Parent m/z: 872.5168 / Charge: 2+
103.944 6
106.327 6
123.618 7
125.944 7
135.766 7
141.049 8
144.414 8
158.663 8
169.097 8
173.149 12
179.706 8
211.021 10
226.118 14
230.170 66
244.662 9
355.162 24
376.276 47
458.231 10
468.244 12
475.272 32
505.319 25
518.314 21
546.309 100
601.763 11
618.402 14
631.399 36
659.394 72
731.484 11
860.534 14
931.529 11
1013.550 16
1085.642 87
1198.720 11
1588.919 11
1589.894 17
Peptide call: [TMT6plex]-TGSAIPQELLEK[TMT6plex] (99%)
Formula: C72[13C]8H136N16[15N]2O24 | Mass error: +0.4 ppm | Backbone bonds with an ion: 8 of 11 | Precursor neutral mass: 1743.019 Da
Identified fragments:
PQ internal: 226.118
tag ion: 230.170
PQE internal: 355.162
y1: 376.276
IPQE internal: 468.244
b3: 475.272
y2: 505.319
a4: 518.314
b4: 546.309
y3: 618.402
a5: 631.399
b5: 659.394
y4: 731.484
y5: 860.534
b8: 1013.550
y7: 1085.642
y8: 1198.720

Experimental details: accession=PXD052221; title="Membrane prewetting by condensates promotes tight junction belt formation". Sample species: Canis lupus familiaris. Conditions of this sample: strain: MDCK-II. Peptides were produced with trypsin as the protease. Spectrometer: Orbitrap Fusion Lumos.